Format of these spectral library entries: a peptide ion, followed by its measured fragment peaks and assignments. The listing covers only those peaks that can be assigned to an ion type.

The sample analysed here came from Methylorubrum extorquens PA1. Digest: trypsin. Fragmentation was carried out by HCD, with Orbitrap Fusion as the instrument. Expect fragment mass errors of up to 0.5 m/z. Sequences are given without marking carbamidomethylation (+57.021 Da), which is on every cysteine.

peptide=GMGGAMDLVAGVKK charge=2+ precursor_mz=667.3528
129.2: 31% (y1-H2O) | 147.1: 30% (y1) | 161.2: 49% (a2) | 246.0: 12% (b3) | 275.2: 31% (y2) |
374.2: 26% (b5 or y3) | 431.3: 29% (y4) | 502.4: 42% (y5) | 503.4: 14% (y5 M+1) | 573.4: 100% (y12 2+) |
601.4: 32% (y6) | 658.6: 22% (precursor-H2O 2+) | 714.6: 31% (y7) | 829.6: 74% (y8) | 830.7: 16% (y8 M+1) |
903.5: 18% (b10) | 942.5: 14% (y9-H2O or b11-H2O) | 960.5: 61% (y9) | 961.5: 20% (y9 M+1) | 1031.6: 17% (y10) |
1145.7: 92% (y12) | 1146.7: 22% (y12 M+1)
How sure: 0.99

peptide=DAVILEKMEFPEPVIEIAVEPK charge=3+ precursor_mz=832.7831
159.1: 15% (a2) | 169.1: 24% (b2-H2O) | 187.1: 47% (b2 or y3 2+) | 227.1: 75% (y2-NH3) | 244.2: 37% (y2) |
286.1: 91% (b3) | 371.2: 12% (a4) | 399.2: 38% (b4) | 472.4: 12% (y4) | 547.8: 100% (y10 2+) |
641.3: 30% (b6) | 661.1: 18% (y12 2+) | 898.5: 40% (y8) | 1029.5: 26% (b9) | 1094.6: 89% (y10) |
1095.8: 34% (y10 M+1) | 1320.8: 12% (y12)
How sure: 0.99

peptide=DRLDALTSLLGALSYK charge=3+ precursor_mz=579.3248
393.2: 6% (b7 2+) | 397.3: 10% (y3) | 427.7: 28% (b8-H2O 2+) | 510.2: 11% (y4) | 571.3: 24% (b5) |
581.4: 9% (y5) | 638.4: 100% (y6) | 639.3: 10% (y6 M+1) | 684.4: 22% (b6) | 751.5: 61% (y7) |
785.4: 9% (b7) | 786.5: 9% (b15-H2O 2+) | 795.7: 12% (b15 2+) | 854.5: 29% (b8-H2O) | 872.5: 28% (b8) |
985.7: 31% (b9) | 986.6: 7% (b9 M+1)
How sure: 0.99